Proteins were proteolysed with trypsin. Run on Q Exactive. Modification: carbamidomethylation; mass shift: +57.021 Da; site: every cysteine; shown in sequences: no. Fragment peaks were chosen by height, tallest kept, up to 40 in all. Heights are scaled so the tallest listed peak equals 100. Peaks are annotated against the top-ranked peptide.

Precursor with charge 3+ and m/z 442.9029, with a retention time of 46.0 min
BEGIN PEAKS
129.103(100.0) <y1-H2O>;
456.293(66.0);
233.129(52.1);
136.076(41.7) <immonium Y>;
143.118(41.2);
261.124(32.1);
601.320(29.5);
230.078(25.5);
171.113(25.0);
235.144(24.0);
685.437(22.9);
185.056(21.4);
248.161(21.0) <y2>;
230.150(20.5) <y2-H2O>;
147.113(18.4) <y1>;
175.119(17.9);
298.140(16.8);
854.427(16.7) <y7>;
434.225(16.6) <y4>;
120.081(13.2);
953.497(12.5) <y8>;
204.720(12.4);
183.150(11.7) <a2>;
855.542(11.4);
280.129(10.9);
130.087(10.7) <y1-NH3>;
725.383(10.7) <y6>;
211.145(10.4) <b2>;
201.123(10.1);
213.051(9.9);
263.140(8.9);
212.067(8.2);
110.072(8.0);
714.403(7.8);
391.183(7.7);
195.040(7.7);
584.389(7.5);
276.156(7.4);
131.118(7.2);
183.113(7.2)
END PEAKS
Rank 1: LPYVEYKGETK
Confidence: 99%
Error: +0.1 ppm | Share of listed intensity explained: 36% | Bonds covered: 7 of 10 | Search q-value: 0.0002